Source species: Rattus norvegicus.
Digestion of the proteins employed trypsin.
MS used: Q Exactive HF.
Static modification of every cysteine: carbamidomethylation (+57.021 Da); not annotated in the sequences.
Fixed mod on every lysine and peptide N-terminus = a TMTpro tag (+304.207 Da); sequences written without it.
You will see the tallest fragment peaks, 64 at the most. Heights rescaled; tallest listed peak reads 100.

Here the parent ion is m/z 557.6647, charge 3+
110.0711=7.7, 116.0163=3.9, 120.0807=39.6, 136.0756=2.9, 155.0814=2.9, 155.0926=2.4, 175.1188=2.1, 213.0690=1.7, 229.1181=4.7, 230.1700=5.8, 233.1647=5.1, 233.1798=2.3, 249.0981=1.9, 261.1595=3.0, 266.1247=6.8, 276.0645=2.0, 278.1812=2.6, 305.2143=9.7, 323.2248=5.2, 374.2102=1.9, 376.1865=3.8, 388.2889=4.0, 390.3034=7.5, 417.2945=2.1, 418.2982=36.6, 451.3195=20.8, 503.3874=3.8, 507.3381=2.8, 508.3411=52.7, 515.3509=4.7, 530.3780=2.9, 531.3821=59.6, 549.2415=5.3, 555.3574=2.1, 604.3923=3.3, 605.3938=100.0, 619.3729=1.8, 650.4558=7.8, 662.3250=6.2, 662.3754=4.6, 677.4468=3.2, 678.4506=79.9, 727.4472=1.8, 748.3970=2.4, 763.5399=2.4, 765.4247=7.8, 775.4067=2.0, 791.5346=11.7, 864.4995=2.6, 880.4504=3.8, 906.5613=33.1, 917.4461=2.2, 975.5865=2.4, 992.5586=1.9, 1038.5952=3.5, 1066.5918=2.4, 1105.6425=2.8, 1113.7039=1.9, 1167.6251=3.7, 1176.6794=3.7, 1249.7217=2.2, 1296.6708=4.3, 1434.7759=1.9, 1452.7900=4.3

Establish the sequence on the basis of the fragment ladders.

With a charge of 3+, the precursor at m/z 557.6647 amounts to 1669.972 Da as a neutral molecule.

With water plus a proton (19.018) as the starting point, the y ladder from the C-terminus reads:
y1 451.3195: +432.3017 = K(+304.21)
y2 508.3411: +57.0216 = G
y3 605.3938: +97.0527 = P
y4 765.4247: +160.0309 = C(+57.02)
y5 880.4504: +115.0257 = D
Subtracting the last y ion from MH+: 790.53 = a stretch that the mass alone does not identify

b series, reading in from the N-terminus, initial value a proton (1.007):
b1 418.2982: +417.2909 = L/I with the terminal +304.21
b2 531.3821: +113.0839 = L/I
b3 678.4506: +147.0685 = F
b4 791.5346: +113.0840 = L/I
b5 906.5613: +115.0267 = D
b6 1066.5918: +160.0305 = C(+57.02)
MH+ - H2O - last b ion: 586.38 = a stretch that the mass alone does not identify

For the matched peptide, LIFIDCPGK, the calculated mass is 1669.972 Da. These steps cannot tell L from I.

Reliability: secure, 99%
Labelled peaks:
451.3195 y1
508.3411 y2
605.3938 y3
765.4247 y4
880.4504 y5
418.2982 b1
531.3821 b2
678.4506 b3
791.5346 b4
906.5613 b5
1066.5918 b6
748.3970 y4-NH3
390.3034 a1
503.3874 a2
650.4558 a3
763.5399 a4
1038.5952 a6
155.0814 int. PG
229.1181 int. ID
233.1647 int. IF-CO
261.1595 int. IF
276.0645 int. DC
376.1865 int. FID
120.0807 immonium F
305.2143 intact tag